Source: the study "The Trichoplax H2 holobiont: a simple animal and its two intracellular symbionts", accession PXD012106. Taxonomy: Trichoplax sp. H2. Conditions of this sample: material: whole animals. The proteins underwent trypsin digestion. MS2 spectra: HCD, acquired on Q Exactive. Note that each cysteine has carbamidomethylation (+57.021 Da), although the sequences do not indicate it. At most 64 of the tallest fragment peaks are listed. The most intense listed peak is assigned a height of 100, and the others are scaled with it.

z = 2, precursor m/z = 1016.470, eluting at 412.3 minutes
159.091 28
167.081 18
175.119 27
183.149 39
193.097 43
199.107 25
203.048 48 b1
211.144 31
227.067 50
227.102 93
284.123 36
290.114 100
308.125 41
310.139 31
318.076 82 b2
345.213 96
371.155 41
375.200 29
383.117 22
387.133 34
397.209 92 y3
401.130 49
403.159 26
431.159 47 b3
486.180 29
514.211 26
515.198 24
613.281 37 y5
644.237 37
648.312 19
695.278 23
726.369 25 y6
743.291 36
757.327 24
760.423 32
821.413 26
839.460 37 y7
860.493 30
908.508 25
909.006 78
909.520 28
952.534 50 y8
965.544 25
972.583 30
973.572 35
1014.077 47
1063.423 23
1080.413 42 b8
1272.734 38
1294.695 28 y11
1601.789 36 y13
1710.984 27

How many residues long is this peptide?
16 residues.

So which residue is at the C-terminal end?
Lysine [K].

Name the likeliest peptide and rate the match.
[Acetyl]-CDICFDNLLLLTDSYK - 0.99

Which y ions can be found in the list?
y3, y5, y6, y7, y8, y11 and y13.

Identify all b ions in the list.
b1, b2, b3 and b8.

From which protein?
Nicotinamide phosphoribosyltransferase (TRIADDRAFT_20412, B3RP13, Trichoplax adhaerens), residues 2 to 17.